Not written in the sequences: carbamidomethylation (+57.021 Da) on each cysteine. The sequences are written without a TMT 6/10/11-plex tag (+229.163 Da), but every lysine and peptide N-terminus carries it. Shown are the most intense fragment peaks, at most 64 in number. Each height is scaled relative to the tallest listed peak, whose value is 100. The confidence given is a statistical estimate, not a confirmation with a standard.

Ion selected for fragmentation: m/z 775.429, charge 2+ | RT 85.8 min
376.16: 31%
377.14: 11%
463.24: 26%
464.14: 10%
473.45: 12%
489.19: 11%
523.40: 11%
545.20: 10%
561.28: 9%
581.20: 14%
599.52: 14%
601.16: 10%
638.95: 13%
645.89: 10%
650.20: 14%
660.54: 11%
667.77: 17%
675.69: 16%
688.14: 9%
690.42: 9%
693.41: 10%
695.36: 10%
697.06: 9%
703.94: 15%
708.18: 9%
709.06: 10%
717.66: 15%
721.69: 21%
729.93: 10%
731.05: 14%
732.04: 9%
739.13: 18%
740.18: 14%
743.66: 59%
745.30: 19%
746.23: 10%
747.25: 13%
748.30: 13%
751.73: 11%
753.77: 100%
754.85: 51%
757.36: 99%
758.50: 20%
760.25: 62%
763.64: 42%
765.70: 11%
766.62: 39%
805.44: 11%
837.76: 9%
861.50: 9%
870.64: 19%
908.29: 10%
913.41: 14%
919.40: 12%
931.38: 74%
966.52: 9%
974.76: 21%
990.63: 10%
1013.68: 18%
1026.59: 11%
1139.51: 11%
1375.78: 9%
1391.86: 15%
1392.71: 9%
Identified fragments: 1013.68 -> y_9 | 695.36 -> b_4 | 913.41 -> b_6 | 1026.59 -> b_7 | 1139.51 -> b_8 | 1375.78 -> b_10 | 766.62 -> prec-H2O++
Candidates:
1) FCGTFAILHVR, highly likely, 90%
PTMs: only the fixed ones
Molecular formula: C69[13C]4H113N18[15N]O16S
Share of listed intensity explained: 9%
Source protein: Glucose 1,6-bisphosphate synthase (PGM2L1, Q6PCE3)
Protein positions: 519-529
Taxon: Homo sapiens
Precursor neutral mass: 1548.843 Da
Residues the ladder does not order: F1-C2, G3-T4, F5-A6, H9-V10

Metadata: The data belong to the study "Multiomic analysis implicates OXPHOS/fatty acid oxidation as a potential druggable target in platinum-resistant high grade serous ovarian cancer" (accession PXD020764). Sample: Homo sapiens. Recorded for this sample: material: cells; health: high grade serous ovarian cancer; extract: acetyl-lysine peptide enrichment (acetylome); multiplexed conditions: cell line pairs (platinum-sensitive and resistant), carboplatin 8 h, 24 h or vehicle, plus bridge channel. The digest was prepared with trypsin. MS instrument: Orbitrap Fusion | fragmentation: CID. The fragment scans are low resolution (about ±0.5 m/z).